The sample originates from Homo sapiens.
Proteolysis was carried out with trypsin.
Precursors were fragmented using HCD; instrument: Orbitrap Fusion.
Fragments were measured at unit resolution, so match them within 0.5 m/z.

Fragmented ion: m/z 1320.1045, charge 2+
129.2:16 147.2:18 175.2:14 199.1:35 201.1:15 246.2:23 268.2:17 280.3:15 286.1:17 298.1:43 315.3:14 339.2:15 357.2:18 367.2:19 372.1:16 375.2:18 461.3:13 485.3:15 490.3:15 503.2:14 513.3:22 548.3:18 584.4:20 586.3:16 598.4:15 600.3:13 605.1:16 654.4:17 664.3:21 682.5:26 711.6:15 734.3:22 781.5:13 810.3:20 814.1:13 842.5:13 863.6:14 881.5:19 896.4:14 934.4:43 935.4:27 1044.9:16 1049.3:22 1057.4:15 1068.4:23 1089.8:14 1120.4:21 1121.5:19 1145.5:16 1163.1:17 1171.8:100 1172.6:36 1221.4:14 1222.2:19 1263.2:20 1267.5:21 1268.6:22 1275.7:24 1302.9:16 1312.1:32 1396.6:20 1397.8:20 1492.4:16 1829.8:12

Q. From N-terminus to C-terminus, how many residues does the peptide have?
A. Peptide length = 24 residues.

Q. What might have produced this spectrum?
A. TPVPSTVQANTFEFADAEEDDEVK
Est. probability: 99%

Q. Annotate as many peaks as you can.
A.
147.2 → y1
246.2 → y2
375.2 → y3
490.3 → y4
605.1 → y5
734.3 → y6
934.4 → y8
1049.3 → y9
1120.4 → y10
1267.5 → y11
1396.6 → y12
1829.8 → y16
1171.8 → y21 2+
1221.4 → y22 2+
199.1 → b2
298.1 → b3
682.5 → b7
810.3 → b8
881.5 → b9
129.2 → y1-H2O
357.2 → y3-H2O
280.3 → b3-H2O
664.3 → b7-H2O
367.2 → a4
654.4 → a7
863.6 → b9-H2O or y7
1312.1 → precursor-NH3 2+
935.4 → y8 iso1
1397.8 → y12 iso1

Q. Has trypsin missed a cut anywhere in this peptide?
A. Zero.